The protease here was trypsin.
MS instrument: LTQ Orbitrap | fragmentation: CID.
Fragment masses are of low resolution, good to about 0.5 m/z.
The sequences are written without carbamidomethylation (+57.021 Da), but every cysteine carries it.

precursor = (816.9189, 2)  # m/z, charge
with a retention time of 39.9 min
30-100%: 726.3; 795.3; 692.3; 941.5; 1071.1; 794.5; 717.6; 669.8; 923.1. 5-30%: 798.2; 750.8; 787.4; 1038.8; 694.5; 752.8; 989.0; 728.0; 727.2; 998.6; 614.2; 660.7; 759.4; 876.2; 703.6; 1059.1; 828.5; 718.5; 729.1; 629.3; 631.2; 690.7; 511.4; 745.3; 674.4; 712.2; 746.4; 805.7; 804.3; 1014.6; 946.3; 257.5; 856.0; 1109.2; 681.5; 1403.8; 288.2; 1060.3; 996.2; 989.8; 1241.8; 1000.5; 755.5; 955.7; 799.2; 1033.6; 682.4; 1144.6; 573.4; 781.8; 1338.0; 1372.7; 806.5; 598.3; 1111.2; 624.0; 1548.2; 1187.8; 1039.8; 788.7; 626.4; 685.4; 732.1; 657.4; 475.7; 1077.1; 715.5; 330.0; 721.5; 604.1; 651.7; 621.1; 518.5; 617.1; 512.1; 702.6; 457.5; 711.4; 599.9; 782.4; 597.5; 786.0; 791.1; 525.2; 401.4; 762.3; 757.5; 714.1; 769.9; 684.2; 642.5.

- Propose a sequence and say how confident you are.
  TGVDSLAIAIGTSHGAY [99%]

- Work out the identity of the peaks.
  - 573.4: b6
- 626.4: b7-H2O
- 692.3: y7
- 717.6: b16-H2O++
- 726.3: b16++
- 757.5: b8
- 787.4: y8-H2O
- 828.5: b9
- 876.2: y9
- 941.5: b10
- 998.6: b11

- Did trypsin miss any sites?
  It has none.

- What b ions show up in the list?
  b6, b8, b9, b10, b11 and b16.

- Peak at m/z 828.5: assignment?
  mz=828.5; ion=b9; description=the first 9 residues (TGVDSLAIA), charge 1+

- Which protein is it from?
  Fructose-bisphosphate aldolase (fba, A0A136WE92, Anaerotignum neopropionicum), residues 167 to 183.